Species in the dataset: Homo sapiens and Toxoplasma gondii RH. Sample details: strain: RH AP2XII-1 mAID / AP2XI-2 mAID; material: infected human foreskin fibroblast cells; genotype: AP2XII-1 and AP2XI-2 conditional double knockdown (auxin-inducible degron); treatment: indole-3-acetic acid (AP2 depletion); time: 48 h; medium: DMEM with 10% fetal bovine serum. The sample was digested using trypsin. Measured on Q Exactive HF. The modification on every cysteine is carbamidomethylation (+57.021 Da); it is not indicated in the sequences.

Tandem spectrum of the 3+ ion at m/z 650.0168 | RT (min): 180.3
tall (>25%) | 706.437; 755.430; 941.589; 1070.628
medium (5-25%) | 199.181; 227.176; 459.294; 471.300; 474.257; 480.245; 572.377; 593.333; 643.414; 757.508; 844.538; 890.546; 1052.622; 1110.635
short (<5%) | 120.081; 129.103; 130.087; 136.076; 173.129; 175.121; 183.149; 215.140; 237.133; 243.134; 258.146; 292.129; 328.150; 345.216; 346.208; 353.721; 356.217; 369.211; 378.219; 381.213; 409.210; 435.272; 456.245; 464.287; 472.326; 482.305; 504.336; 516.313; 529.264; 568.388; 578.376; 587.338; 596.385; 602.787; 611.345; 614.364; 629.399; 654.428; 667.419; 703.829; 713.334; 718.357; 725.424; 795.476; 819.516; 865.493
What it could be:
#1 TNAELSYTLTVPALPTEK (low)
Peak labels:
474.257 y4
587.338 y5
755.430 y7
378.219 y7²⁺
529.264 b5
129.103 y1-H2O
130.087 y1-NH3
258.146 y2-H2O
456.245 y4-H2O
369.211 y7-H2O²⁺
136.076 Imm-Y